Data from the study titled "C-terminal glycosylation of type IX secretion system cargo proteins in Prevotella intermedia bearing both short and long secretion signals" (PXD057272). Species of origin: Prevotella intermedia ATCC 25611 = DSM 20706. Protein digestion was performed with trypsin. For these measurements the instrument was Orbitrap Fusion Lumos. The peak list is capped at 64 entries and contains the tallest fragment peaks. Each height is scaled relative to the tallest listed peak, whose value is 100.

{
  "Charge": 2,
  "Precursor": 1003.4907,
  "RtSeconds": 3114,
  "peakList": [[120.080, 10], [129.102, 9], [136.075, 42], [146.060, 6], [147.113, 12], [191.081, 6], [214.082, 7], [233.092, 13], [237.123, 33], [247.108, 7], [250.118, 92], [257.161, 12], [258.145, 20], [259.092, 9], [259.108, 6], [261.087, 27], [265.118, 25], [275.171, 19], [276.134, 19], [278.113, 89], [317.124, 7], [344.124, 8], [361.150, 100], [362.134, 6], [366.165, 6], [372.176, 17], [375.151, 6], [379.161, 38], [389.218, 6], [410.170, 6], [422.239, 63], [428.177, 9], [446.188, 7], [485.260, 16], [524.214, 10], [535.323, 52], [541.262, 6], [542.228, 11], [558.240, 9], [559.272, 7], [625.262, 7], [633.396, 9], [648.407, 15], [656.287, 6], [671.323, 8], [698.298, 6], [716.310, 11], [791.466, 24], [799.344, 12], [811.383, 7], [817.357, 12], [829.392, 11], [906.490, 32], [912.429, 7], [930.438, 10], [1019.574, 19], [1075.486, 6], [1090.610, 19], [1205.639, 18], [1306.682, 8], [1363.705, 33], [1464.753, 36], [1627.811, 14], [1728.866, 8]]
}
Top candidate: NYTYTGTDAIDE(me)IIFQK (prob. 45%); else NYTYTGTDAIDE(me)ILFQK (prob. 45%)
I/L variants: identical fragment masses.
Observed mass: 2004.967 Da
Ion assignments for the first candidate:
- y1, 147.113
- y2, 275.171
- y3, 422.239
- y4, 535.323
- y5, 648.407
- y6, 791.466
- y7, 906.490
- y8, 1019.574
- y9, 1090.610
- y10, 1205.639
- y11, 1306.682
- y12, 1363.705
- y13, 1464.753
- y14, 1627.811
- y15, 1728.866
- b2, 278.113
- b3, 379.161
- b4, 542.228
- y1-H2O, 129.102
- y2-H2O, 257.161
- y2-NH3, 258.145
- b2-NH3, 261.087
- b3-H2O, 361.150
- b3-NH3, 362.134
- b4-H2O, 524.214
- b5-H2O, 625.262
- a2, 250.118
- internal YT-CO, 237.123
- internal YT-H2O, 247.108
- internal DE(me), 259.092
- internal YT, 265.118
- internal FQ, 276.134
- internal TYT, 366.165
- internal IDE(me), 372.176
- internal TGTD, 375.151
- internal IFQ, 389.218
- internal YTY-H2O, 410.170
- internal YTY, 428.177
- internal IDE(me)I, 485.260
- immonium F, 120.080
- immonium Y, 136.075